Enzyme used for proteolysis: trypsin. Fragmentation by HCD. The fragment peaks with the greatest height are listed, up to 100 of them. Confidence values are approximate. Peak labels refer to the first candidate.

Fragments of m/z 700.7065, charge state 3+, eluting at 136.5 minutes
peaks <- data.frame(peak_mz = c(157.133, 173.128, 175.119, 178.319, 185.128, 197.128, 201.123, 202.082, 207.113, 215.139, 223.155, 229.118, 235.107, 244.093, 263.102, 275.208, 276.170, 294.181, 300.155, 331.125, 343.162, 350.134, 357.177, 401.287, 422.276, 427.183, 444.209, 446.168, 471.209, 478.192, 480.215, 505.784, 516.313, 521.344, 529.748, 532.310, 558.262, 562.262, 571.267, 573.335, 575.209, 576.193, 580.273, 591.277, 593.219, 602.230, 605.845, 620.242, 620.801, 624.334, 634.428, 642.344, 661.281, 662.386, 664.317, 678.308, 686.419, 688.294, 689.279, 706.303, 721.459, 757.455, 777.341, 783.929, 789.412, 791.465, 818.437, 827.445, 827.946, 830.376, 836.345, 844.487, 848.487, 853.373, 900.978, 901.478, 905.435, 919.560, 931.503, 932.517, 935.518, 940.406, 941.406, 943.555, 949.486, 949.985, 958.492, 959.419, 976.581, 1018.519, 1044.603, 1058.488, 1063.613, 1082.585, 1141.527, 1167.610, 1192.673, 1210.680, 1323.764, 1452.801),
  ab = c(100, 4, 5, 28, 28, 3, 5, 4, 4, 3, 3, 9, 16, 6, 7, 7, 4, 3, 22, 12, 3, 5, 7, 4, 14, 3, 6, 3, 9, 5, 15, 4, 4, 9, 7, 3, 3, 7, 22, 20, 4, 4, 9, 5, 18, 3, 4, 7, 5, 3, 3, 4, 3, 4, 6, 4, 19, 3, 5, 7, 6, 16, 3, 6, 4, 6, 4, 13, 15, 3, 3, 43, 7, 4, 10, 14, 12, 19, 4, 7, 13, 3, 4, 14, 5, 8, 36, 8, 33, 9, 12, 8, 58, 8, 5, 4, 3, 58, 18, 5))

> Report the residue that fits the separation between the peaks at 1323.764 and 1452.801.
Observed difference: 129.037. Matching residue: glutamate (E). Residue mass: 129.043.

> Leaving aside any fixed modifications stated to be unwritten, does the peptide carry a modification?
No, none.

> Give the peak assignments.
- a(2), 157.133
- y(11), 1210.680
- y(10), 1063.613
- y(17)++, 958.492
- y(9), 976.581
- b(2), 185.128
- b(3), 300.155
- y(8), 919.560
- y(12), 1323.764
- internal-FS, 235.107
- y(15)++ iso1, 827.946
- y(3), 422.276
- y(16)++ iso1, 901.478
- y(15)++, 827.445
- internal-SNE, 331.125
- y(16)++, 900.978
- internal-ID, 229.118
- y(4), 521.344
- y(17)-NH3++, 949.985
- y(2), 275.208
- internal-NEL, 357.177
- internal-DF, 263.102
- internal-SNEL, 444.209
- internal-NE, 244.093
- y(6), 721.459
- y(14)++, 783.929
- y(13), 1452.801
- internal-FSNE, 478.192
- internal-SL, 201.123
- y(17)-H2O++, 949.486
- internal-DFS, 350.134
- internal-SN, 202.082
- y(12)++, 662.386
- internal-FK, 276.170
- internal-FS-CO, 207.113
- y(11)++, 605.845
- internal-SL-CO, 173.128
- y(15)-H2O++, 818.437
- y(11)-H2O, 1192.673
- y(10)++, 532.310
- y(5), 634.428
- b(7), 777.341
- internal-SGPT, 343.162

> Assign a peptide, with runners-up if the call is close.
1. AIDFSNELFSGPTSLVFKK (prob. 0.99)